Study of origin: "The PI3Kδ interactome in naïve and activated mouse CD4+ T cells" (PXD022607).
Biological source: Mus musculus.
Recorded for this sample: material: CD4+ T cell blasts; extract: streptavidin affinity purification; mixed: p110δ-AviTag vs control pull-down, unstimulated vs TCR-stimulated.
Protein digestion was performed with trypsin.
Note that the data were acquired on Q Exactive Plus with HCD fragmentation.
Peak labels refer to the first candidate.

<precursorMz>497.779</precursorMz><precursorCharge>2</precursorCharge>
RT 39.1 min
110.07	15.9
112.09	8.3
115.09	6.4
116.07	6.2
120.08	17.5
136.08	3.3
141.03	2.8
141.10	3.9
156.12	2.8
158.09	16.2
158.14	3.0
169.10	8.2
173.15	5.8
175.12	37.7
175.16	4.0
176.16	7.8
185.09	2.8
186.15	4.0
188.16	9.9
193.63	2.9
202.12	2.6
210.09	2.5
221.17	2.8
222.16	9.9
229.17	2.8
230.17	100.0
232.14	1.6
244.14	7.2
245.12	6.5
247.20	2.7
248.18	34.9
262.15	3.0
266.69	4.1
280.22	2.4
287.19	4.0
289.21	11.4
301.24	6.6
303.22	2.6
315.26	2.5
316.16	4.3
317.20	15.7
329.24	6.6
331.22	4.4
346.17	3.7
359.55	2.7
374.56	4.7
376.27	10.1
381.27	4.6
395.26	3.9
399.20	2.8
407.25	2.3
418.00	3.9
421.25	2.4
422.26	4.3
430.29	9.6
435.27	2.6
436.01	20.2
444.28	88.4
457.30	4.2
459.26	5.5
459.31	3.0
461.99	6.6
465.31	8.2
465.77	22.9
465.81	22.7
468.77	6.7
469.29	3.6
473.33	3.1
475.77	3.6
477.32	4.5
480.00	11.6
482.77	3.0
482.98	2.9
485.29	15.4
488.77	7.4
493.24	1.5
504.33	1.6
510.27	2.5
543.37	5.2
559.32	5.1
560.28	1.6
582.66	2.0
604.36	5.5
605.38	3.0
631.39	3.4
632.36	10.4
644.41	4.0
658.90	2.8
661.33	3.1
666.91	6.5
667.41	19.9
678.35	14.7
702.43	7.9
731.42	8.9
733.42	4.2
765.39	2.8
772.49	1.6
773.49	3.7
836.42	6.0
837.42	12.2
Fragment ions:
- 175.12: y1
- 262.15: y2
- 510.27: y4
- 678.35: y6
- 317.20: b1
- 485.29: b3
- 632.36: b4
- 158.09: y1-NH3
- 244.14: y2-H2O
- 245.12: y2-NH3
- 346.17: y3-NH3
- 493.24: y4-NH3
- 661.33: y6-NH3
- 289.21: a1
- 457.30: a3
- 604.36: a4
- 488.77: precursor-H2O++
- 316.16: PAF internal
- 112.09: imm R-NH3
- 120.08: imm F
- 230.17: cleaved tag
Match: [+229.1629]-SPAFTSR (confident, 99%)
PTMs: a TMT 6/10/11-plex tag on the N-terminus
Molecular formula: C41[13C]4H72N11[15N]O13
Theoretical neutral mass: 993.5446 Da
Explained intensity: 35%
Bond coverage: 5 of 6
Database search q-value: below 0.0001
Protein: E3 ubiquitin-protein ligase HUWE1 (Huwe1, Q7TMY8)
Location: 3127-3133
Protein's organism: Mus musculus
Neutral mass: 993.543 Da
Order not shown by the fragments: P2-A3